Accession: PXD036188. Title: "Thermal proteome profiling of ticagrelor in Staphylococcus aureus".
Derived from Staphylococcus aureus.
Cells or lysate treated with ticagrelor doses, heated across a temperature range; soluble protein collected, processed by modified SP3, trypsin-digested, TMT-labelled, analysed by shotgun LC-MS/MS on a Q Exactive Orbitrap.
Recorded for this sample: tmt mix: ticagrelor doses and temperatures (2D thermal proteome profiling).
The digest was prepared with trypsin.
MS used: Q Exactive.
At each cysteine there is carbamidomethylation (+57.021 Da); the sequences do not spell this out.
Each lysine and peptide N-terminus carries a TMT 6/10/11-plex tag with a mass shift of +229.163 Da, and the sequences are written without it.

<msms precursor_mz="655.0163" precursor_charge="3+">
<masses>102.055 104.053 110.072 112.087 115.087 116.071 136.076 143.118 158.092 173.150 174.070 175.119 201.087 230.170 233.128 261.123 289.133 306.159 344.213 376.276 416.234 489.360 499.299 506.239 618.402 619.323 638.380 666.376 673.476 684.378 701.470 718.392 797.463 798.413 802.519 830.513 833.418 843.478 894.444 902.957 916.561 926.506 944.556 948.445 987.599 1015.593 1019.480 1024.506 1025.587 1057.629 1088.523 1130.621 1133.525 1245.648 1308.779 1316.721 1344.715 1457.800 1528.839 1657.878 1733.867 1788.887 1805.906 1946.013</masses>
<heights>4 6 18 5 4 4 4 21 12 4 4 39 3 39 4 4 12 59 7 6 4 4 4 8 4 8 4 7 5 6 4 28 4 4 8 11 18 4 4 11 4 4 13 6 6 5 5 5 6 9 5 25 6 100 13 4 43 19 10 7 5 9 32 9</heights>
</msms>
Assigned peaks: 175.119 (y1 +R), 306.159 (y2 +M), 506.239 (y4 +AE), 619.323 (y5 +I), 718.392 (y6 +V), 833.418 (y7 +D), 948.445 (y8 +D), 1019.480 (y9 +A), 1133.525 (y10 +N), 344.213 (b1 +N), 701.470 (b2 +K), 830.513 (b3 +E), 944.556 (b4 +N), 1015.593 (b5 +A), 1130.621 (b6 +D), 1245.648 (b7 +D), 1344.715 (b8 +V), 1457.800 (b9 +I), 1528.839 (b10 +A), 1657.878 (b11 +E), 158.092 (y1-NH3), 289.133 (y2-NH3), 499.299 (b5-H2O++), 673.476 (a2), 802.519 (a3), 916.561 (a4), 987.599 (a5), 1316.721 (a8), 201.087 (internal-AE), 102.055 (imm. E), 104.053 (imm. M), 112.087 (imm. R-NH3), 230.170 (whole tag)
Call: NKENADDVIAEMR (very strong)
Chemical formula: C76[13C]8H141N21[15N]2O28S
Precursor error: +1.2 ppm
Share of listed intensity explained: 70%
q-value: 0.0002
Organism: Staphylococcus aureus